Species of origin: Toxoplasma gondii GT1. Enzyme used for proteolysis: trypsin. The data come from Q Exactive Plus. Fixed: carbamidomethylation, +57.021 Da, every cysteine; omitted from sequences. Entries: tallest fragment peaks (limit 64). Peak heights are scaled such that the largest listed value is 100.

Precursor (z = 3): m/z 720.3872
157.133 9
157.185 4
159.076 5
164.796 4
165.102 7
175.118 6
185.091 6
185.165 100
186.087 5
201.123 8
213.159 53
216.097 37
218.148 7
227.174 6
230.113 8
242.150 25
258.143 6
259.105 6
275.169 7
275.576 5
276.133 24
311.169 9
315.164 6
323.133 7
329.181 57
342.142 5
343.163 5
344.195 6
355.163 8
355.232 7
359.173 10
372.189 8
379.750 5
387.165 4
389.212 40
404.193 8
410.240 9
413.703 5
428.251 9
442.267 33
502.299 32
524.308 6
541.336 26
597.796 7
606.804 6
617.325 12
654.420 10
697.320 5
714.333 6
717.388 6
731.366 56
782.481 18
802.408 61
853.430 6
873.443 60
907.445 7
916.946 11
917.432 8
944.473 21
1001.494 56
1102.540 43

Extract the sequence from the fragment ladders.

Neutral mass 2158.140 Da (precursor m/z 720.3872, 3+).

y series, read from the C-terminus, beginning at water plus a proton (19.018):
y2 275.169: +256.151 = a gap, perhaps K + Q
y3 389.212: +114.043 = N
y4 502.299: +113.087 = L/I
y5 617.325: +115.026 = D
y6 731.366: +114.041 = N
y7 802.408: +71.042 = A
y8 873.443: +71.035 = A
y9 944.473: +71.030 = A
y10 1001.494: +57.021 = G
y11 1102.540: +101.046 = T
What remains between the final y ion and the whole peptide (MH+)? 1056.61 = a gap that this step does not resolve

b-ion ladder, read starting at the N-terminus, from a single proton (1.007):
b2 213.159: +212.152 = a gap, perhaps L/I + V
b4 428.251: +215.092 = a gap, perhaps N + T, or Q + S
b5 541.336: +113.085 = L/I
b6 654.420: +113.084 = L/I
b7 782.481: +128.061 = Q

The complement of y 1102.540 lies 275.13 from b 782.481: a gap, perhaps F + Q, or K + M(+15.99)

Result: [212.152][215.092]LLQ[275.13]TGAAANDLN[256.151], incomplete where a mass is shown. L is written for L/I.

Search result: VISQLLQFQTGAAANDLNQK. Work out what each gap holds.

Gap 212.152 -> VI (212.152)
Gap 215.092 -> SQ (215.091)
Gap 275.13 -> FQ (275.127)
Gap 256.151 -> QK (256.154)
The peptide's calculated mass is 2158.138 Da.

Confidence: confident
Fragment annotation: [(275.17, "y2"), (389.21, "y3"), (502.30, "y4"), (617.33, "y5"), (731.37, "y6"), (802.41, "y7"), (873.44, "y8"), (944.47, "y9"), (1001.49, "y10"), (1102.54, "y11"), (213.16, "b2"), (428.25, "b4"), (541.34, "b5"), (654.42, "b6"), (782.48, "b7"), (258.14, "y2-NH3"), (372.19, "y3-NH3"), (714.33, "y6-NH3"), (606.80, "y12-H2O^2"), (410.24, "b4-H2O"), (524.31, "b5-NH3"), (185.17, "a2"), (159.08, "internal-TG"), (186.09, "internal-AN"), (201.12, "internal-IS"), (216.10, "internal-SQ"), (227.17, "internal-LL"), (230.11, "internal-QT"), (242.15, "internal-QL"), (276.13, "internal-QF"), (311.17, "internal-ISQ-H2O"), (329.18, "internal-ISQ"), (343.16, "internal-NDL"), (355.23, "internal-QLL"), (404.19, "internal-QFQ"), (442.27, "internal-ISQL")]